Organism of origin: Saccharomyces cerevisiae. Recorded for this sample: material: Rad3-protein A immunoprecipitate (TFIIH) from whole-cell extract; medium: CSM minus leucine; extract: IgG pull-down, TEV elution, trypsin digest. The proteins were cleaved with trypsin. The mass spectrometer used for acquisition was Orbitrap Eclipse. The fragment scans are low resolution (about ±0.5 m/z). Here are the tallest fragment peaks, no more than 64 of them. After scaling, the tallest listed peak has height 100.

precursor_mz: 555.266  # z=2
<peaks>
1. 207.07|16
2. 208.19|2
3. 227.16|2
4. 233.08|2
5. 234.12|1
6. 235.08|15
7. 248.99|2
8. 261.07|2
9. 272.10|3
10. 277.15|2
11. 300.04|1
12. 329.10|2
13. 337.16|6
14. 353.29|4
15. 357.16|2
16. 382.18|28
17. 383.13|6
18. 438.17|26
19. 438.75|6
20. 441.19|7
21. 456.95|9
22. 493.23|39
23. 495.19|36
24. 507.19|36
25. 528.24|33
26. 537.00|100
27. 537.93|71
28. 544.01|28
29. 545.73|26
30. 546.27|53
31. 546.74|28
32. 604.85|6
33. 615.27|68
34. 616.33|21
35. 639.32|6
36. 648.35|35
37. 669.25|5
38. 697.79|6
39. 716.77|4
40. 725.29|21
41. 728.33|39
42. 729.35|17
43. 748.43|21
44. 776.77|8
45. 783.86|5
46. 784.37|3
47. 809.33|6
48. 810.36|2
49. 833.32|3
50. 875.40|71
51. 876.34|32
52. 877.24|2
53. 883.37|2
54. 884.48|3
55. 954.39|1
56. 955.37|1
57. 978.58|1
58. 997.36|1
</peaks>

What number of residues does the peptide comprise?
Residue count: 10.

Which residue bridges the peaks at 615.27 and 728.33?
Observed difference: 113.06. Matching residue: leucine or isoleucine (L/I). Residue mass: 113.08.

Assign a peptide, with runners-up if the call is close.
1. SFFLSSDVAH (99%)

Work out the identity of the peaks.
875.40 [y8] | 615.27 [y6] | 546.27 [parent-H2O 2+] | 728.33 [y7] | 495.19 [b4] | 528.24 [y5] | 876.34 [y8 iso1] | 382.18 [b3] | 438.17 [y8 2+] | 616.33 [y6 iso1] | 729.35 [y7 iso1] | 207.07 [a2] | 235.08 [b2] | 441.19 [y4] | 383.13 [b3 iso1] | 669.25 [b6] | 784.37 [b7] | 883.37 [b8] | 227.16 [y2] | 954.39 [b9] | 955.37 [b9 iso1]

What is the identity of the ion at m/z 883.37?
The identity of the m/z 883.37 peak is b8: the first 8 residues (SFFLSSDV), charge 1+.

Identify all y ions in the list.
y2, y4, y5, y6, y7 and y8.